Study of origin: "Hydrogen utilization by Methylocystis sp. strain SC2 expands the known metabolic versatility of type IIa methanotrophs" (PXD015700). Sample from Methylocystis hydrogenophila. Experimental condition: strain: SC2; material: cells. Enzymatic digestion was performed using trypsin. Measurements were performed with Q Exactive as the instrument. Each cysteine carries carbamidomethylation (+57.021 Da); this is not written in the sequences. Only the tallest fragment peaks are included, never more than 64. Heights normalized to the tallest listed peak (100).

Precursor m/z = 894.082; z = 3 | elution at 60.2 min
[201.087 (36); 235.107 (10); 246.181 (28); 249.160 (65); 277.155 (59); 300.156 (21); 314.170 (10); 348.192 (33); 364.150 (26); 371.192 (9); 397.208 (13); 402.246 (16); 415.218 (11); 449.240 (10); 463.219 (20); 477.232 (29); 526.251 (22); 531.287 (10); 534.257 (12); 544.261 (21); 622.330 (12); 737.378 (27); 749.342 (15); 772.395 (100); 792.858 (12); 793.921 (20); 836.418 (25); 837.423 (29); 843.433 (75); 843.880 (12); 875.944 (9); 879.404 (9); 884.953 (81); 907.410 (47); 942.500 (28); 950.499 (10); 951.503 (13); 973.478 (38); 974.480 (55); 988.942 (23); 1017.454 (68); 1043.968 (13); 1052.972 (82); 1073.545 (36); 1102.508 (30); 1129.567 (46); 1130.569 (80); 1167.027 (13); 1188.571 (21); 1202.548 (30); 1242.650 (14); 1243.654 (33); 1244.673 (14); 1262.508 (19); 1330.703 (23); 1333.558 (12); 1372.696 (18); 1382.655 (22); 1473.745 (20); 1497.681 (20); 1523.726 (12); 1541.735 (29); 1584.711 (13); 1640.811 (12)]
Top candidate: IYAEVAGYGATSDGHDMVAPSGEGAVR
How sure: 99%
Molecular formula: C114H174N32O41S; Backbone bonds with an ion: 17 of 26; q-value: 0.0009; Protein match: 3-oxoacyl-[acyl-carrier-protein] synthase 1 (fabB, A0ABX6EK02); Observed mass: 2679.224 Da
Assigned peaks: 402.246 is y(4) | 531.287 is y(5) | 772.395 is y(8) | 843.433 is y(9) | 942.500 is y(10) | 1073.545 is y(11) | 1188.571 is y(12) | 1382.655 is y(14) | 1497.681 is y(15) | 749.342 is y(15)++ | 1584.711 is y(16) | 792.858 is y(16)++ | 907.410 is y(19)++ | 988.942 is y(20)++ | 1017.454 is y(21)++ | 1052.972 is y(22)++ | 1102.508 is y(23)++ | 1167.027 is y(24)++ | 1202.548 is y(25)++ | 277.155 is b(2) | 348.192 is b(3) | 477.232 is b(4) | 1043.968 is y(22)-H2O++ | 249.160 is a(2) | 449.240 is a(4) | 235.107 is int YA | 300.156 is int AEV | 364.150 is int YAE | 371.192 is int AEVA | 463.219 is int YAEV
Probably mixed in: EALTEIGVHGMTATEVK, charge 2, m/z 893.45; its peaks: 201.087 is b(2) | 246.181 is y(2) | 314.170 is b(3) | 415.218 is b(4) | 544.261 is b(5) | 836.418 is y(8) | 950.499 is b(9) | 973.478 is y(9) | 1129.567 is y(11) | 1242.650 is y(12)